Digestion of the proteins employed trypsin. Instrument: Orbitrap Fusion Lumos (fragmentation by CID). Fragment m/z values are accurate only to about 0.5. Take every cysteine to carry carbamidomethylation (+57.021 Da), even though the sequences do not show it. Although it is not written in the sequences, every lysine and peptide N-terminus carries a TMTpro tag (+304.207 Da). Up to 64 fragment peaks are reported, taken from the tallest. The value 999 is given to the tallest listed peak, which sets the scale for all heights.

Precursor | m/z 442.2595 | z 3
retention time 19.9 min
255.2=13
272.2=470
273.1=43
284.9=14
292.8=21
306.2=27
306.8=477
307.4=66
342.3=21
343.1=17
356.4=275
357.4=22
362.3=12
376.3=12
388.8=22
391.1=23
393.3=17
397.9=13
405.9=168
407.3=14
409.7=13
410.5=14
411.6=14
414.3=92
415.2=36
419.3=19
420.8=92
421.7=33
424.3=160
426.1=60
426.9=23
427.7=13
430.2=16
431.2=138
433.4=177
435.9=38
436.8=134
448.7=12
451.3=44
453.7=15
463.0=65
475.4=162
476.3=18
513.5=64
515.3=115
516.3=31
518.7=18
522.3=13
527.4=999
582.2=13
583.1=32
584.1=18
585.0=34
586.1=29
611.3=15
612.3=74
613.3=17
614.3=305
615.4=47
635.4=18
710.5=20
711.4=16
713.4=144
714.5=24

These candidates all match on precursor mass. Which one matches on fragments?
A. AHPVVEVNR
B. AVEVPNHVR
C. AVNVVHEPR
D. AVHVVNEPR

Answer: D, AVHVVNEPR. Ion types: b and y; matched: 5 for A, 4 for B, 6 for C and 16 for D.

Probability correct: 99%
Annotated peaks:
* 272.2 = y2
* 306.8 = b3^2
* 356.4 = b4^2
* 405.9 = b5^2
* 463.0 = b6^2
* 475.4 = b2
* 476.3 = b2 13C
* 515.3 = y4
* 516.3 = y4 13C
* 527.4 = b7^2
* 612.3 = b3
* 613.3 = b3 13C
* 614.3 = y5
* 615.4 = y5 13C
* 713.4 = y6
* 714.5 = y6 13C